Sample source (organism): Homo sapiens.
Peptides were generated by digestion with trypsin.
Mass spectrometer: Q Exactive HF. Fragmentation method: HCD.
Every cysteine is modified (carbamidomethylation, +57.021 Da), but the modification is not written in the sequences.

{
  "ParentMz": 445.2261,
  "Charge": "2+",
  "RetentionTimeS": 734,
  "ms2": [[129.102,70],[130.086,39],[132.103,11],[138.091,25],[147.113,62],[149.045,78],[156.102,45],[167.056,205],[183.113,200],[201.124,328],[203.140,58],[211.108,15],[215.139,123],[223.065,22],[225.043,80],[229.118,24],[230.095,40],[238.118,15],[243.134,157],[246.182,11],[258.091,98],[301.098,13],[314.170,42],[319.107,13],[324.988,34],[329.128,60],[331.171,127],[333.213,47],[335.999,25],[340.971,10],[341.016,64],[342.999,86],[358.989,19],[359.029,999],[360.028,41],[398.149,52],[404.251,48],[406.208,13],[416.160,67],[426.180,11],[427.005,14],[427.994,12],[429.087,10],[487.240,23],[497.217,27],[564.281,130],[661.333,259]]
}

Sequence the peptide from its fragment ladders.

Neutral precursor mass: 888.438 Da, from m/z 445.2261 at charge 2+.

In the y series, reading runs from the C-terminus and begins at water plus a proton (19.018):
y1 147.113: +128.095 = K
y2 246.182: +99.069 = V
y3 333.213: +87.031 = S
y4 404.251: +71.038 = A
y5 564.281: +160.030 = C(+57.02)
y6 661.333: +97.052 = P
Subtract the last y ion from the whole peptide (MH+): 228.11 = a gap that fits D + L/I, or E + V, or M + P (order open)

Reading, N- to C-terminus: [228.11 Da]PCASVK (unresolved stretches are given as masses).

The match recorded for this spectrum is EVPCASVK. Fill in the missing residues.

- EV: calculated 228.111, observed 228.11
The whole peptide comes to 888.438 Da, against 888.438 measured.

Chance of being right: 0.99
Assignments:
129.102  y1-H2O
130.086  y1-NH3
147.113  y1
201.124  a2
211.108  b2-H2O
229.118  b2
246.182  y2
301.098  CAS-H2O internal
319.107  CAS internal
329.128  PCA internal
331.171  y6++
333.213  y3
404.251  y4
416.160  PCAS internal
564.281  y5
661.333  y6